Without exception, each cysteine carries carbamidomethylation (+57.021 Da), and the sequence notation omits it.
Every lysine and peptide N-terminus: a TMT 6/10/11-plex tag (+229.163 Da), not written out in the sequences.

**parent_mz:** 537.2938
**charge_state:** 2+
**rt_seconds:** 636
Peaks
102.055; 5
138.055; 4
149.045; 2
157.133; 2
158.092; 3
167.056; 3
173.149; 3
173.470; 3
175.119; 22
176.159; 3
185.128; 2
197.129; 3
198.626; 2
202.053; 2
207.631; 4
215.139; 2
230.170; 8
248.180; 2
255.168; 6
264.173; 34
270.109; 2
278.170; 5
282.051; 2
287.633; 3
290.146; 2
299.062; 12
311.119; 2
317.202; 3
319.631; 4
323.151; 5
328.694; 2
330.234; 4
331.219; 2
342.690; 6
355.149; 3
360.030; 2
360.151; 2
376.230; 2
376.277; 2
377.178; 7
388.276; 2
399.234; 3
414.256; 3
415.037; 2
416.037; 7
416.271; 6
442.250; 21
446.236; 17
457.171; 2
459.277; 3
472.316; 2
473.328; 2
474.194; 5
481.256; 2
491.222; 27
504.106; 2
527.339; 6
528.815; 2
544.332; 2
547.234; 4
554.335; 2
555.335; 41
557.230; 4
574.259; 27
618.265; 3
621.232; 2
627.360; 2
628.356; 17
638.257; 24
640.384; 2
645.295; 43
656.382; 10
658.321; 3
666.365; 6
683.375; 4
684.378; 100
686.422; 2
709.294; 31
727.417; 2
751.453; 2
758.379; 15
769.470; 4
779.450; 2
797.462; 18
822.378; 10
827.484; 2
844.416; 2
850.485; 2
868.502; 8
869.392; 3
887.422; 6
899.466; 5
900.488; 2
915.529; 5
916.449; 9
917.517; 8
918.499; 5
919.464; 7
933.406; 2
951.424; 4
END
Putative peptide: SVPDVGDR (90%)
Chemical formula: C42[13C]4H77N12[15N]O16 | Calculated mass: 1072.5716 Da | Mass error: +1.4 ppm | Explained intensity: 12% | Bonds covered: 6 of 7 | Organism: Chlamydomonas reinhardtii | Measured neutral mass: 1072.573 Da | Order not shown by the fragments: P3-D4
Peak assignments: y1-NH3 158.092, y1 175.119, intact tag 230.170, y2 290.146, b1 317.202, a2 388.276, b2 416.271, y4 446.236, b4 628.356, y6 658.321, b5 727.417, b7 899.466

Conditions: The specimen is from Chlamydomonas reinhardtii. Protein cleavage by trypsin. Instrument: Orbitrap Fusion, HCD.